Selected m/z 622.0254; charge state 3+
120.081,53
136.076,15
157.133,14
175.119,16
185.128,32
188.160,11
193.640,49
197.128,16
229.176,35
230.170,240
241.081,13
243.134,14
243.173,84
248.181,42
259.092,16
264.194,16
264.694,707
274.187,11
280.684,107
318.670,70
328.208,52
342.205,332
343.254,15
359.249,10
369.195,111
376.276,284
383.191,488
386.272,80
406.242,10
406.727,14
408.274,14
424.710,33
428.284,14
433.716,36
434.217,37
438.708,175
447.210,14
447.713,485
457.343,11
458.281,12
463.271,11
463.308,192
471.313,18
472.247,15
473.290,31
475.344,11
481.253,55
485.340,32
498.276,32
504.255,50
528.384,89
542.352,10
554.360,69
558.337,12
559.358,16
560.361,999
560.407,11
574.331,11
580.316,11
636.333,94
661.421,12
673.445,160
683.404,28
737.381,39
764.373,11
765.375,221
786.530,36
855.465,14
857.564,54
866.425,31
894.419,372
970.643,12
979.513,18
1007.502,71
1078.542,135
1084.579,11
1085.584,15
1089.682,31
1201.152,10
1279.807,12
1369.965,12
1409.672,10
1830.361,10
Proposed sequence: (tmt)-RVC(triox)EEIAIIPSK(tmt)
Probability correct: 90%
PTMs: a TMT 6/10/11-plex tag on the N-terminus, trioxidation on C3 and a TMT 6/10/11-plex tag on K12 | Elemental formula: C75[13C]8H144N18[15N]2O25S | Precursor error: +0.1 ppm | Share of listed intensity explained: 68% | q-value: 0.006 | Protein match: Small ribosomal subunit protein eS17 (RPS17, P08708) | Species: Homo sapiens | Order taken from the database: none
Peaks accounted for: y3 = 560.361; b4²⁺ = 383.191; b5²⁺ = 447.713; b5 = 894.419; y1 = 376.276; intact tag = 230.170; b4 = 765.375; y2 = 463.308; b5-H2O²⁺ = 438.708; y4 = 673.445; b7 = 1078.542; y3²⁺ = 280.684; b3 = 636.333; b2²⁺ = 243.173; b1 = 386.272; b6 = 1007.502; b3²⁺ = 318.670; y6 = 857.564; b6²⁺ = 504.255; b1²⁺ = 193.640; a4 = 737.381; y5 = 786.530; internal IA = 185.128; b2 = 485.340; a5 = 866.425; a6 = 979.513; internal EE = 259.092; internal EI = 243.134; internal IA-CO = 157.133; internal EE-H2O = 241.081; y7 = 970.643; a2 = 457.343; y3-H2O = 542.352; y1-NH3 = 359.249

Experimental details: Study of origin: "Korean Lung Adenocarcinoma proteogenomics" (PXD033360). Organism: Homo sapiens. Sample conditions: material: lung tissue; clinical group: never-smoker lung adenocarcinoma without EGFR or ALK alteration; extract: tryptic peptides, high-pH reversed-phase fraction, global proteome; fraction: 12. The digestion used trypsin. Instrument: Q Exactive (fragmentation by HCD).